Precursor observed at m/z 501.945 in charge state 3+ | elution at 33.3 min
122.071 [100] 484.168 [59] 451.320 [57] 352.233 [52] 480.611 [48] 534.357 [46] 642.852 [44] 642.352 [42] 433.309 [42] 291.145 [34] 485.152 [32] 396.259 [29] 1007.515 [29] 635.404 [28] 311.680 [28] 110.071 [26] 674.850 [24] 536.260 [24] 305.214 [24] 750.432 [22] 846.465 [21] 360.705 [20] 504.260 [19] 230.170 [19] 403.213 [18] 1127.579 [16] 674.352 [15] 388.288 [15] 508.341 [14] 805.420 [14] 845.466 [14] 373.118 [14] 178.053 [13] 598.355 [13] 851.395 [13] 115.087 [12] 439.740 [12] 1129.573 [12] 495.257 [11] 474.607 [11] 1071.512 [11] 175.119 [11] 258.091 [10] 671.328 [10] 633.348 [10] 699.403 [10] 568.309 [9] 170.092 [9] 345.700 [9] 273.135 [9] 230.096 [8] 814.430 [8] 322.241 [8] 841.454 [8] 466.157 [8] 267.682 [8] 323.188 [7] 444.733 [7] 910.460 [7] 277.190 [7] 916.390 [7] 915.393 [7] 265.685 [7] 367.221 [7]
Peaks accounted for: 451.32 -> y1 | 480.61 -> p-CH4SO^3+ | 534.36 -> y2-CH4SO | 433.31 -> b1 | 1007.52 -> y6-CH4SO | 635.40 -> y3-CH4SO | 536.26 -> y6^2+ | 305.21 -> intact tag | 750.43 -> y4-CH4SO | 504.26 -> y6-CH4SO^2+ | 403.21 -> b4^2+ | 805.42 -> b4 | 598.36 -> y2 | 1071.51 -> y6 | 699.40 -> y3 | 345.70 -> b3^2+ | 814.43 -> y4 | 444.73 -> b5-H2O^2+ | 910.46 -> y5-CH4SO | 265.69 -> b2^2+
Ranking:
1) [TMTpro]-KPC[Carbamidomethyl]DTM[Oxidation]K[TMTpro], probability 90%
Modifications: a TMTpro tag on the N-terminus, carbamidomethylation on C3, oxidation on M6 and a TMTpro tag on K7
Cleavages seen: 6 of 6
Observed mass: 1502.813 Da

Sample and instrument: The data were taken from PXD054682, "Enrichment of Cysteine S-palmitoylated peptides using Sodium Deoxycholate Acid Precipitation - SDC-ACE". Species in the dataset: Acyrthosiphon pisum and Mus musculus. Recorded for this sample: material: tissue membrane protein fraction (pooled TMT mix of six tissues); tmt channels: kidney, heart, brain, liver, brown adipose tissue, white adipose tissue (2 replicates each), tissue mixture; extract: SDC-ACE enriched de-palmitoylated peptides; method: TMTpro labelling, high pH RP fractionation, Orbitrap Exploris 480, HCD; fraction: high pH fraction 04. Digestion protease: trypsin. Tandem mass spectra were obtained by HCD.